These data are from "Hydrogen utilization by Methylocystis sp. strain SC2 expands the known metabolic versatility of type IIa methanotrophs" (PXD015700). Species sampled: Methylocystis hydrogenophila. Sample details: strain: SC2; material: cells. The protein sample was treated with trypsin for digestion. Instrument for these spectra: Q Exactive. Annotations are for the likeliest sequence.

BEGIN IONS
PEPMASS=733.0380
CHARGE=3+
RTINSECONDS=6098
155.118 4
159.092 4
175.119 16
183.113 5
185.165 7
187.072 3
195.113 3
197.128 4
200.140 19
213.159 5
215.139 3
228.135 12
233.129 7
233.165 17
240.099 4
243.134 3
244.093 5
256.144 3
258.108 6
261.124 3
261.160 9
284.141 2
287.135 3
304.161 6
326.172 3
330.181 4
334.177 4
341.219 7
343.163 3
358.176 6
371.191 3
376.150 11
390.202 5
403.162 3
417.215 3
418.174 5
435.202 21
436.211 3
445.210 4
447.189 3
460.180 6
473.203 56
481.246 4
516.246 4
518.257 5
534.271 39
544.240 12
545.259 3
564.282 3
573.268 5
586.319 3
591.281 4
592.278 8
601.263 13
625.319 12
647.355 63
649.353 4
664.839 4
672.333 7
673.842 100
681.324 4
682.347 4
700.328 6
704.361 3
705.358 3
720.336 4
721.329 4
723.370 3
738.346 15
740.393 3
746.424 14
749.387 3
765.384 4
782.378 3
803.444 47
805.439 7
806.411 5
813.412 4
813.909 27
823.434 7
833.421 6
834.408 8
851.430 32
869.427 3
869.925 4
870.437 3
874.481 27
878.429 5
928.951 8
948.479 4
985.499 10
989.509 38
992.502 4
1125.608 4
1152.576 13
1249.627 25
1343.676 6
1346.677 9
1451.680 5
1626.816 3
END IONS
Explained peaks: y_1 at 175.12; internal VL-CO at 185.17; internal DA at 187.07; internal PP at 195.11; internal VL at 213.16; internal IE-CO at 215.14; internal AGV at 228.14; internal PY-CO at 233.13; a_2 at 233.17; internal EQ-H2O at 240.10; internal IE at 243.13; internal DAG at 244.09; internal EQ at 258.11; internal PY at 261.12; b_2 at 261.16; y_2-NH3 at 287.14; y_2 at 304.16; internal YGL at 334.18; internal AGVL at 341.22; internal DAGV at 343.16; internal PPY at 358.18; internal IEQ at 371.19; internal PYD at 376.15; b_3 at 390.20; y_3-NH3 at 418.17; y_3 at 435.20; internal PYDA at 447.19; internal PPYD at 473.20; b_4 at 518.26; y_4 at 534.27; internal PPYDA at 544.24; internal PPYDAG at 601.26; y_11++ at 625.32; y_5 at 647.36; y_12-H2O++ at 664.84; y_12++ at 673.84; b_5 at 681.32; b_6-H2O at 720.34; b_6 at 738.35; y_6 at 746.42; y_7 at 803.44; a_7 at 823.43; b_7-H2O at 833.42; b_7-NH3 at 834.41; b_7 at 851.43; y_8 at 874.48; b_8 at 948.48; y_9 at 989.51; y_10 at 1152.58; y_11 at 1249.63; y_12 at 1346.68; b_13 at 1451.68
Best hit: FIEQYGLPPYDAGVLVMER
Chance of being right: 99%
PTMs: none
Formula: C102H153N23O29S
Backbone bonds with an ion: 17 of 18
Measured neutral mass: 2196.092 Da